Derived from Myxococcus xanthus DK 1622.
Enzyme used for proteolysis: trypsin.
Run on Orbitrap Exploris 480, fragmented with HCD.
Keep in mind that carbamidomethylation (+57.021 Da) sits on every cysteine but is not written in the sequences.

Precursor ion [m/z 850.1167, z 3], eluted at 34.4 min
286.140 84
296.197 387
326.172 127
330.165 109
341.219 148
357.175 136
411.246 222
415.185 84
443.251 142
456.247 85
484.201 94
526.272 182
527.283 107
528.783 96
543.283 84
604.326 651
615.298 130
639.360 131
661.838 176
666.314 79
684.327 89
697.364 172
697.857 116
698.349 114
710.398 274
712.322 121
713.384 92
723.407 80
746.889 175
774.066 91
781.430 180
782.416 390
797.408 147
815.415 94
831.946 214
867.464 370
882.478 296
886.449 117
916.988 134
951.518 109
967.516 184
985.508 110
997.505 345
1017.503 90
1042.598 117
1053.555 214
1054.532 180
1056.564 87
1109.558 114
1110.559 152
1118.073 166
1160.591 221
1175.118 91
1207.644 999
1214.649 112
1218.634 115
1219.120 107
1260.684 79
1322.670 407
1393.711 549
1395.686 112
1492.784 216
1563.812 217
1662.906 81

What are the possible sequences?
LSLEGDTVAVAVADPLDTAALDHVR
Posterior probability: 0.99

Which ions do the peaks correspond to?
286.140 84 internal VAD
296.197 387 b3-H2O
326.172 127 internal DPL
330.165 109 internal SLE
341.219 148 internal VAVA
357.175 136 internal AVAD
411.246 222 y3
415.185 84 internal LEGD
443.251 142 b4
456.247 85 ?
484.201 94 ?
526.272 182 y4
527.283 107 ?
528.783 96 ?
543.283 84 ?
604.326 651 y11 2+
615.298 130 b6
639.360 131 y5
661.838 176 y12 2+
666.314 79 ?
684.327 89 ?
697.364 172 y13 2+
697.857 116 ?
698.349 114 b7-H2O
710.398 274 y6
712.322 121 ?
713.384 92 ?
723.407 80 ?
746.889 175 y14 2+
774.066 91 ?
781.430 180 y7
782.416 390 y15 2+
797.408 147 b8-H2O
815.415 94 b8
831.946 214 y16 2+
867.464 370 y17 2+
882.478 296 y8
886.449 117 b9
916.988 134 y18 2+
951.518 109 ?
967.516 184 y19 2+
985.508 110 b10
997.505 345 y9
1017.503 90 ?
1042.598 117 ?
1053.555 214 y21 2+
1054.532 180 ?
1056.564 87 b11
1109.558 114 y22-NH3 2+
1110.559 152 ?
1118.073 166 y22 2+
1160.591 221 ?
1175.118 91 ?
1207.644 999 y11
1214.649 112 ?
1218.634 115 ?
1219.120 107 ?
1260.684 79 ?
1322.670 407 y12
1393.711 549 y13
1395.686 112 ?
1492.784 216 y14
1563.812 217 y15
1662.906 81 y16